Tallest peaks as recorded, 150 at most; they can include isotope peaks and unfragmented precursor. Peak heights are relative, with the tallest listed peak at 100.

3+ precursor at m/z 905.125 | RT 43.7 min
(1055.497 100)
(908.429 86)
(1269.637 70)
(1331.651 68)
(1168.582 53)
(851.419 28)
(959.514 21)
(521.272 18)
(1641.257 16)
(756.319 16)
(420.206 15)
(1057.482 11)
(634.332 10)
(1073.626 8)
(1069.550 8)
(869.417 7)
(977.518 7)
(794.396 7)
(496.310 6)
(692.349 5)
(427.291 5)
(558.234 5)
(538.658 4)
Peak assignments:
- b4, 427.29
- b5-H2O, 496.31
- y4, 521.27
- y6, 794.40
- y7, 851.42
- y8, 908.43
- y9, 1055.50
- b10, 1069.55
- y10, 1168.58
- b12, 1269.64
- y11, 1331.65
Suggested sequence: LVLTSPQNSEAEIYLFGGC(cam)ITSWK
Confidence: 0.90
Modifications: carbamidomethylation on C19 | Share of listed intensity explained: 78% | Cleavages seen: 10 of 23 | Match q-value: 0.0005 | Precursor neutral mass: 2712.353 Da

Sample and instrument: Origin (species): Arabidopsis thaliana. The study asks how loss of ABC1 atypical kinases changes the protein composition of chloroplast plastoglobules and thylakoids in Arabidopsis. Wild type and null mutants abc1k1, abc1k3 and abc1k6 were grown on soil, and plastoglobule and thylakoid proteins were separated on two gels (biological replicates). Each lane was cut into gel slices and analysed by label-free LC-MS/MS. Conditions of this sample: strain: Col-0; time: 2.5 weeks growth; medium: soil, 16 hour photoperiod. Cleaved with trypsin. The spectra were recorded on Q Exactive.